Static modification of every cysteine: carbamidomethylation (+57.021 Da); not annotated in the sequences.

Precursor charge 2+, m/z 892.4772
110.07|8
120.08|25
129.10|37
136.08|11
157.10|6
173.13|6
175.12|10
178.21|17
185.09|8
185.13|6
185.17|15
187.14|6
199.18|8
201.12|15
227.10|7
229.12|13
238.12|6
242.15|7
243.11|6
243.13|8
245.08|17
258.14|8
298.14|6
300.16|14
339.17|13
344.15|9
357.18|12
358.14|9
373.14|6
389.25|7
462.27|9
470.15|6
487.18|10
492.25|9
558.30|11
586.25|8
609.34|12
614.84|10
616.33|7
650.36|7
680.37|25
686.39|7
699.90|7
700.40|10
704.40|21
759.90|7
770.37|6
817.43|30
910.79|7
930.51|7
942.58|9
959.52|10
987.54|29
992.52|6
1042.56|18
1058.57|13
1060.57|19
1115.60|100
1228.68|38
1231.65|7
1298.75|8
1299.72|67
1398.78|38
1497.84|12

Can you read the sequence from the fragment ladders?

The neutral mass of the precursor (m/z 892.4772, 2+) is 1782.940 Da.

Stepping through the y ions from the C-terminus, beginning from water plus a proton (19.018):
y1 175.12: +156.10 = R
y? 462.27: +287.15 = a gap (could be M + R, in either order)
y? 609.34: +147.07 = F
y? 680.37: +71.03 = A
y? 817.43: +137.06 = H
y? 930.51: +113.08 = L/I
y? 987.54: +57.03 = G
y? 1058.57: +71.03 = A
y? 1115.60: +57.03 = G
y? 1228.68: +113.08 = L/I
y? 1299.72: +71.04 = A
y? 1398.78: +99.06 = V
y? 1497.84: +99.06 = V
Spacing between the final y ion and MH+: 286.11 = a gap that this step does not resolve

Putting the steps together: [286.11]VVALGAGLHAF[287.15]R. This is not a full sequence. Read L as L or I.

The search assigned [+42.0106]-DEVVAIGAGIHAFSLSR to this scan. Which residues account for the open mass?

286.11: [+42.0106]-DE, 286.080 by calculation
287.15: SLS, 287.148 by calculation
Its calculated mass is 1782.926 Da, and the precursor gives 1782.940.

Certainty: strong
Peaks accounted for: 1115.60 [y11], 1299.72 [y13], 1228.68 [y12], 1398.78 [y14], 817.43 [y7], 987.54 [y9], 680.37 [y6], 120.08 [F immonium], 201.12 [internal-SL], 229.12 [internal-EV], 1058.57 [y10], 609.34 [y5], 1497.84 [y15], 558.30 [y11++], 700.40 [y14++ 13C], 614.84 [y12++], 175.12 [y1], 462.27 [y4], 110.07 [H immonium], 930.51 [y8], 699.90 [y14++], 650.36 [y13++], 242.15 [internal-AIG], 185.13 [internal-AI], 173.13 [internal-SL-CO]